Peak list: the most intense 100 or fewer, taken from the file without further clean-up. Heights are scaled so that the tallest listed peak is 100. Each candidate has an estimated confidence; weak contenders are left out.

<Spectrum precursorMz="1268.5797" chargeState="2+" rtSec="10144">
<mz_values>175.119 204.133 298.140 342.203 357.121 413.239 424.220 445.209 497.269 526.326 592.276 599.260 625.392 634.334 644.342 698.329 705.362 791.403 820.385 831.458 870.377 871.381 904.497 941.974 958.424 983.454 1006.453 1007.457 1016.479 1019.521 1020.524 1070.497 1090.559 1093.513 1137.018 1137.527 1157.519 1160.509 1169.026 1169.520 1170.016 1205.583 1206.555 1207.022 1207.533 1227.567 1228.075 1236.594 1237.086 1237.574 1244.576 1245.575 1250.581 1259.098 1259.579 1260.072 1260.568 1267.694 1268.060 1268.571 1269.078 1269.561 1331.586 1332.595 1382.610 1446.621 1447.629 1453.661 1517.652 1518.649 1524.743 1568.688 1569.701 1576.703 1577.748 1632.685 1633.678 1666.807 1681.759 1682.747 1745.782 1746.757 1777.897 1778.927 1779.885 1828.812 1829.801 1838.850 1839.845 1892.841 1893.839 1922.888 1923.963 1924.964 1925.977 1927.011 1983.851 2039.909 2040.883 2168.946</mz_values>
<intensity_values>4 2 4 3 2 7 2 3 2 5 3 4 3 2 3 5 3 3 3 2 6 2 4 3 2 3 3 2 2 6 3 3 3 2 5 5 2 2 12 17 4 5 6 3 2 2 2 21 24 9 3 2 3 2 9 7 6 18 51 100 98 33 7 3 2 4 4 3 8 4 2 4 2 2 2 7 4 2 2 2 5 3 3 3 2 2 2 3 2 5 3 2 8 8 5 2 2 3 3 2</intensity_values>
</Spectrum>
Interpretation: AKPAEFFLDADSSSSLGDVNYM[Oxidation]R
How sure: 90%
Not ruled out: none found
Modified residues: oxidation on M22; Precursor error: -5.5 ppm; Intensity explained: 38%; Cleavages seen: 17 of 22; Measured neutral mass: 2535.145 Da; Stretches of unproven order: A1-K2, P3-A4, G17-D18, N20-M22
Peaks accounted for: y1+ at 175.119, int. PAE at 298.140, int. PAEF at 445.209, b5+ at 497.269, int. PAEFF at 592.276, y4+ at 599.260, y5-CH4SO+ at 634.334, b6+ at 644.342, y5+ at 698.329, int. PAEFFL at 705.362, b7+ at 791.403, y7+ at 870.377, y7+ isotope at 871.381, b8+ at 904.497, y8+ at 983.454, b9+ at 1019.521, b9+ isotope at 1020.524, y9+ at 1070.497, b10+ at 1090.559, y21-CH4SO++ at 1137.018, y21-CH4SO++ isotope at 1137.527, y10+ at 1157.519, y21++ at 1169.026, y21++ isotope at 1169.520, y21++ 2nd isotope at 1170.016, b11+ at 1205.583, p-CH4SO++ at 1236.594, p-CH4SO++ isotope at 1237.086, y11+ at 1244.576, y11+ isotope at 1245.575, p-H2O++ at 1259.579, p-H2O++ isotope at 1260.072, p-H2O++ 2nd isotope at 1260.568, y12+ at 1331.586, y12+ isotope at 1332.595, y13+ at 1446.621, y13+ isotope at 1447.629, y14-CH4SO+ at 1453.661, y14+ at 1517.652, y14+ isotope at 1518.649, y15-CH4SO+ at 1568.688, y15-CH4SO+ isotope at 1569.701, y15+ at 1632.685, y15+ isotope at 1633.678, b16+ at 1666.807, y16-CH4SO+ at 1681.759, y16+ at 1745.782, b18+ at 1838.850, b18+ isotope at 1839.845, y17+ at 1892.841, y17+ isotope at 1893.839, y18+ at 2039.909, y19+ at 2168.946

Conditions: Recorded for this sample: organism: Synechococcus; treatment: cyanophage infection. Cleavage enzyme: trypsin. These are HCD spectra acquired on Q Exactive.